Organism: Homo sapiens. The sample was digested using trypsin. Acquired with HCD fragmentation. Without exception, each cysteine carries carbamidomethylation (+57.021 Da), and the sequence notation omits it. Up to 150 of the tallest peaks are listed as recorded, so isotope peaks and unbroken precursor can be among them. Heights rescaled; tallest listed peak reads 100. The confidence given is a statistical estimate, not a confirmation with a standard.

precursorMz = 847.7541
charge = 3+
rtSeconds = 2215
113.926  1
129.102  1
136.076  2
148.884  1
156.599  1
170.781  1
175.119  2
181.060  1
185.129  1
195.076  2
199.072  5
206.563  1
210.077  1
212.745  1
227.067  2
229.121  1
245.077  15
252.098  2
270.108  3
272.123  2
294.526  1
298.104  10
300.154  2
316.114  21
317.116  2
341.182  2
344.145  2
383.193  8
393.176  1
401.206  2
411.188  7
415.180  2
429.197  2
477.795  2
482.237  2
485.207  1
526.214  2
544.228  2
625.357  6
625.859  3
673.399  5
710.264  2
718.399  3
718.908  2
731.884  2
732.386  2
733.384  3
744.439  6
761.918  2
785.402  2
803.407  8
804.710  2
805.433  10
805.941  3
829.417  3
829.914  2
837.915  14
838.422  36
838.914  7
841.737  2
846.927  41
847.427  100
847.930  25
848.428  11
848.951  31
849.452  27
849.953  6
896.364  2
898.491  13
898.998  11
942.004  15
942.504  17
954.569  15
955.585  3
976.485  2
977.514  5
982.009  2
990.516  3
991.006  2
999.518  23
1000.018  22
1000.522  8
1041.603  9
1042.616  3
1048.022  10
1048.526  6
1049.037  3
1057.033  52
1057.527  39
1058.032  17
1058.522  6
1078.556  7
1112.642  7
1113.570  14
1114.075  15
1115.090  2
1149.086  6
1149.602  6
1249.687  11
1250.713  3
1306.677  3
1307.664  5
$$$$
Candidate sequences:
* EDALDDSVSSSSVHASPLASSPVRK: 0.99
Formula: C105H173N31O42
Intensity explained: 51%
Bonds covered: 15 of 24
Order not shown by the fragments: E1-D2, V8-S9, S12-V13, P17-L18, S20-K25
Identified fragments: [(673.399, "y6"), (744.439, "y7"), (954.569, "y9"), (477.795, "y9 2+"), (1041.603, "y10"), (1112.642, "y11"), (1249.687, "y12"), (625.357, "y12 2+"), (718.399, "y14 2+"), (761.918, "y15 2+"), (805.433, "y16 2+"), (898.491, "y18 2+"), (942.004, "y19 2+"), (999.518, "y20 2+"), (1057.033, "y21 2+"), (1113.570, "y22 2+"), (1149.086, "y23 2+"), (245.077, "b2"), (316.114, "b3"), (429.197, "b4"), (544.228, "b5"), (129.102, "y1-H2O"), (990.516, "y20-H2O 2+"), (991.006, "y20-NH3 2+"), (1048.022, "y21-H2O 2+"), (227.067, "b2-H2O"), (298.104, "b3-H2O"), (411.188, "b4-H2O"), (526.214, "b5-H2O"), (401.206, "a4"), (841.737, "precursor-H2O 3+"), (185.129, "internal AL"), (272.123, "internal SSP"), (300.154, "internal DAL"), (344.145, "internal LDD"), (415.180, "internal DALD"), (317.116, "b3 iso1"), (625.859, "y12 2+ iso1"), (805.941, "y16 2+ iso1"), (898.998, "y18 2+ iso1"), (942.504, "y19 2+ iso1"), (1000.018, "y20 2+ iso1"), (1000.522, "y20 2+ iso2"), (1042.616, "y10 iso1"), (1048.526, "y21-H2O 2+ iso1"), (1057.527, "y21 2+ iso1"), (1058.032, "y21 2+ iso2"), (1114.075, "y22 2+ iso1")]